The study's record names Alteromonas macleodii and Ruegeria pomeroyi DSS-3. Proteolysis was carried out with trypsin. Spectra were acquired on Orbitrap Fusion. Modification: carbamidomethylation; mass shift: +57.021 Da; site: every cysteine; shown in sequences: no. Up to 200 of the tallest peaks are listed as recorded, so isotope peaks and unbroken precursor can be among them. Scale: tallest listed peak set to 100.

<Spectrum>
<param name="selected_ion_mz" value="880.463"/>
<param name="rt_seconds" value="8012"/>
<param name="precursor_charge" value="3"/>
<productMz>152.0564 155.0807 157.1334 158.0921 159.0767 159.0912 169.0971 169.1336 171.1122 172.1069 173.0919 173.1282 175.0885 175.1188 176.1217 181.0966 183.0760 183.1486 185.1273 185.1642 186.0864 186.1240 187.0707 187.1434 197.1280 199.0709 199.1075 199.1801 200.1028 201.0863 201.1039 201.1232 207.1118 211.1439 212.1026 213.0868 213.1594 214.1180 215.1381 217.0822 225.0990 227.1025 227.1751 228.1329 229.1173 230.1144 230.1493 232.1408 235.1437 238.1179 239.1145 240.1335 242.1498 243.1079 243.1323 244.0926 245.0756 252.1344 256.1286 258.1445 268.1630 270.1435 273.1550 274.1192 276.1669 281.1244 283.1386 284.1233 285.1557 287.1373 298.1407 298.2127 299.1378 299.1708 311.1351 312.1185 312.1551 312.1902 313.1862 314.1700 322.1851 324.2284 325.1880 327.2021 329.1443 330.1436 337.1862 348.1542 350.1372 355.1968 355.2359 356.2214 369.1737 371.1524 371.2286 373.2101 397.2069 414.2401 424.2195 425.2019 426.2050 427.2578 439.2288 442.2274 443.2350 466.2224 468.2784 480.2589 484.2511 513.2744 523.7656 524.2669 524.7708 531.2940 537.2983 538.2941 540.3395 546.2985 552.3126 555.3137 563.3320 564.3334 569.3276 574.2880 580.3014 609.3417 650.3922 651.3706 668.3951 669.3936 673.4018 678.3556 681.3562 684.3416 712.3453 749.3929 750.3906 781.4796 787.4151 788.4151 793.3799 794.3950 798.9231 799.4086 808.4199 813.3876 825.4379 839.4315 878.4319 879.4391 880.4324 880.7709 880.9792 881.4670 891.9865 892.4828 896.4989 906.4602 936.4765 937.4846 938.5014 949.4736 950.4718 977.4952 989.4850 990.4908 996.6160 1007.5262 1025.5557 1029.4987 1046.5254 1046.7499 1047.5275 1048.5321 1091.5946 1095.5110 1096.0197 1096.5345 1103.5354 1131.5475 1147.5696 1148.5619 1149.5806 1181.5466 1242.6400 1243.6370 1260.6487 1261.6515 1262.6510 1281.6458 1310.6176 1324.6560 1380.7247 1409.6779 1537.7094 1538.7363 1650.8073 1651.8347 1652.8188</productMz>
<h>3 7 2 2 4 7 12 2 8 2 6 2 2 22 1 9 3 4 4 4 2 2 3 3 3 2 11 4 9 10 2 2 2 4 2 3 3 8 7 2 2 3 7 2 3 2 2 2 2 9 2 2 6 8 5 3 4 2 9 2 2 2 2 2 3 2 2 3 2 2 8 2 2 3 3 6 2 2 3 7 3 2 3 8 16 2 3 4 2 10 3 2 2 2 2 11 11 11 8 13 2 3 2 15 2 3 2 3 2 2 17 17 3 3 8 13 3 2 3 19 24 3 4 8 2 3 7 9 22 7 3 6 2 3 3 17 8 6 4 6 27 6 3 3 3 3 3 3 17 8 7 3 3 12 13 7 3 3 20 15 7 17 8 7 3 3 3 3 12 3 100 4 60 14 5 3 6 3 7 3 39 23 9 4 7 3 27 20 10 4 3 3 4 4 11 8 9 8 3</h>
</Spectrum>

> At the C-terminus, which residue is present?
Arginine (R).

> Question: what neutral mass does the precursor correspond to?
It comes to 2638.367 Da, via (m/z − 1.00728) × 3.

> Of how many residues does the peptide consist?
Its length is 24 residues.

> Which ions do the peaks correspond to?
y1+ +R	175.1188
y2+ +F	322.1851
y4+ +QL	563.3320
y5+ +D	678.3556
y6+ +A	749.3929
y7+ +E	878.4319
y8+ +A	949.4736
y9+ +P	1046.5254
y9++	523.7656
y10+ +T	1147.5696
y10++	574.2880
y11+ +L	1260.6487
b2+ +QA	200.1028
b3+ +E	329.1443
b4+ +I	442.2274
b5+ +L	555.3137
b6+ +I	668.3951
b7+ +L	781.4796
b8+ +D	896.4989
b9+ +E	1025.5557
y1-NH3+	158.0921
y4-NH3+	546.2985
y9-NH3+	1029.4987
y11-H2O+	1242.6400
y15-H2O++	798.9231
y15-NH3++	799.4086
y18-H2O++	977.4952
b2-NH3+	183.0760
b3-H2O+	311.1351
b3-NH3+	312.1185
b4-H2O+	424.2195
b4-NH3+	425.2019
b5-H2O+	537.2983
b6-H2O+	650.3922
b6-NH3+	651.3706
b9-H2O+	1007.5262
a2+	172.1069
internal TG	159.0767
internal PA	169.0971
internal PT-CO	171.1122
internal AE-CO	173.0919
internal PT-H2O	181.0966
internal VL-CO	185.1642
internal AD	187.0707
internal LT-CO	187.1434
internal LT-H2O	197.1280
internal PT	199.1075
internal IL-CO	199.1801
internal AE	201.0863
internal LD-CO	201.1232
internal VL	213.1594
internal LT	215.1381
internal DE-CO	217.0822
internal EP	227.1025
internal IL	227.1751
internal LD	229.1173
internal PTG-H2O	238.1179
internal TGV-H2O	240.1335
internal QL	242.1498
internal EI	243.1323
internal DQ	244.0926
internal DE	245.0756
internal TPA-H2O	252.1344
internal PTG	256.1286
internal TGV	258.1445
internal TPA	270.1435
internal PAE	298.1407
internal LTP	312.1902
internal AEI	314.1700
internal PTGV	355.1968
internal PAEA	369.1737
internal TGVL	371.2286
internal PTGVL	468.2784
internal PTGVLT	569.3276
y1+ isotope	176.1217
b2+ isotope	201.1039
b4-NH3+ isotope	426.2050
b4+ isotope	443.2350
y9++ isotope	524.2669
y9++ 2nd isotope	524.7708
y4+ isotope	564.3334
b6+ isotope	669.3936
y6+ isotope	750.3906
y7+ isotope	879.4391
y8+ isotope	950.4718
y9+ isotope	1047.5275
y9+ 2nd isotope	1048.5321
y11-H2O+ isotope	1243.6370
y11+ isotope	1261.6515
y11+ 2nd isotope	1262.6510

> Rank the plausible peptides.
QAEILILDEPTGVLTPAEADQLFR (confidence 90%)

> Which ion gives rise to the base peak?
The signal at m/z 1046.5254 is annotated y9+: the last 9 residues (PAEADQLFR), charge 1+.

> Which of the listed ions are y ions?
y1, y2, y4, y5, y6, y7, y8, y9, y10 and y11.

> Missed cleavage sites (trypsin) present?
None were missed.

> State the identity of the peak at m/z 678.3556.
The signal at m/z 678.3556 corresponds to y5+, namely the last 5 residues (DQLFR), charge 1+.